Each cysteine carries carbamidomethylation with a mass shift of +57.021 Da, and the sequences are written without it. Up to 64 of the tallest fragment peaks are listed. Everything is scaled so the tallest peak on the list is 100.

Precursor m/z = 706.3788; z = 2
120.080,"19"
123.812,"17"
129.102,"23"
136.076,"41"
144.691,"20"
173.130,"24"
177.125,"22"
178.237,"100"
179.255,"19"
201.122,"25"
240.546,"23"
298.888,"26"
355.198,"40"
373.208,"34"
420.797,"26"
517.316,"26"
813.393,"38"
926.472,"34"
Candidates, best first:
* SLTAILYGELGM[+15.9949]K | fairly high, 90%
Modifications: oxidation on M12 | Molecular formula: C63H106N14O20S | Precursor mass error: +0.1 ppm | Order not fixed by the main ion series: S1-L2, T3-A4, Y7-K13
Peak annotations: y7 at 813.393, y8 at 926.472, b2 at 201.122, b4 at 373.208, y1-H2O at 129.102, b4-H2O at 355.198, a2 at 173.130, imm(Y) at 136.076

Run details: Species listed for the study: Spodoptera frugiperda and Trichoplusia ni. Digested with trypsin. Peaks come from MaxQuant's processed lists, in which most multiply charged fragments are given as 1+.